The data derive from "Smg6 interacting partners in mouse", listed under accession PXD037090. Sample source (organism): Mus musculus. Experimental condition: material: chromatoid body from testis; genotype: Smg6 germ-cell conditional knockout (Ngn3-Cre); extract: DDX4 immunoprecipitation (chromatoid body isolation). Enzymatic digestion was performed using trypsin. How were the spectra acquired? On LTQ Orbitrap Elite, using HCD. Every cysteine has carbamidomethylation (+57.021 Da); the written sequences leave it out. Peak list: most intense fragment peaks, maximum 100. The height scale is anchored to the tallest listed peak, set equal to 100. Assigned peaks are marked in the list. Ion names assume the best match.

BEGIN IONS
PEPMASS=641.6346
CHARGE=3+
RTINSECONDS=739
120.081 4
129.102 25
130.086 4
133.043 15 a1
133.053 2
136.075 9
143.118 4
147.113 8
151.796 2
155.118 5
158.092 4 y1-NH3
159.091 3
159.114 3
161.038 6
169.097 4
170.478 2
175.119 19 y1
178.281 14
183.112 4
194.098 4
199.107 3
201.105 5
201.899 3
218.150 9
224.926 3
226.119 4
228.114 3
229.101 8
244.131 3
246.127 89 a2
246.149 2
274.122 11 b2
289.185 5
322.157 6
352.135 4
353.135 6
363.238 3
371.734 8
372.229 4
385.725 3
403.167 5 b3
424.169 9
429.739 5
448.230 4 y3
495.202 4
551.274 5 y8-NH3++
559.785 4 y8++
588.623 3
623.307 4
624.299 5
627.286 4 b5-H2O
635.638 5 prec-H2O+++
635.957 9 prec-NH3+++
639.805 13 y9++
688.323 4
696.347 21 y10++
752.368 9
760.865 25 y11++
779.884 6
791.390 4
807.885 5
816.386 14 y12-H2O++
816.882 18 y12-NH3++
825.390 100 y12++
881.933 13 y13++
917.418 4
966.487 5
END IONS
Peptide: CIEELCQKREELCR - very high, 99%
Modified residues: only the fixed ones
Error: +0.6 ppm
Explained intensity: 60%
Organism: Mus musculus
Measured neutral mass: 1921.882 Da
Residues whose order the peaks leave open: Q7-E11, L12-C13